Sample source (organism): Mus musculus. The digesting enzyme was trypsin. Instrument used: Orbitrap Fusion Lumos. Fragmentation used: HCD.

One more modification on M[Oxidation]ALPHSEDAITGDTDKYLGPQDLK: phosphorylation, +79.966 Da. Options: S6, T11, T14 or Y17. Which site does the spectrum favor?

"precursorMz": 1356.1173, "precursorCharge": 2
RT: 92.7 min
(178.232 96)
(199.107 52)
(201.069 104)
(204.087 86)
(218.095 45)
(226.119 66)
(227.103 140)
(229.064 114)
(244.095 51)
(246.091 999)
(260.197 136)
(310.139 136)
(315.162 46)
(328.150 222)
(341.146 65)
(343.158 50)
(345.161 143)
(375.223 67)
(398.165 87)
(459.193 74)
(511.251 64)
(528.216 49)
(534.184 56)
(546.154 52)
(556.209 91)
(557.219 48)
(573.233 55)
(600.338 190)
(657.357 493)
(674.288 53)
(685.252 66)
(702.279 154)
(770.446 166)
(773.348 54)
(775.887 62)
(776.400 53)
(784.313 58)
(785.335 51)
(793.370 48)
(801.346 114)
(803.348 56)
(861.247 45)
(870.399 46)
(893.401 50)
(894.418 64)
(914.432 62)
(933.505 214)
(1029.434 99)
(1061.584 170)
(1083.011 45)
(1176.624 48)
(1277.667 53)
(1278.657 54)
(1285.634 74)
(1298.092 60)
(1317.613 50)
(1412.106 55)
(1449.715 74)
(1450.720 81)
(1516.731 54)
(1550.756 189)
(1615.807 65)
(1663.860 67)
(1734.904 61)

Agreement with y14²⁺ at 775.887, y14 at 1550.756 and y15 at 1663.860 is found for S6 but not for T11. y13 at 1449.715, y14 at 1550.756 and y15 at 1663.860: consistent with S6, not with T14. Placement on S6 fits y8 at 933.505, y9 at 1061.584 and y14 at 1550.756; placement on Y17 does not. S6 is the modified position, so the peptide reads M[Oxidation]ALPHS[Phospho]EDAITGDTDKYLGPQDLK.

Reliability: 0.99
Explained peaks:
  657.36 y6
  933.51 y8
  600.34 y5
  1550.76 y14
  1061.58 y9
  770.45 y7
  260.20 y2
  201.07 b2-H2O
  398.17 internal GPQD
  1450.72 y13 M+1
  1449.72 y13
  375.22 y3
  1663.86 y15
  341.15 internal PQD
  775.89 y14²⁺
  1734.90 y16
  1277.67 y11
  1176.62 y10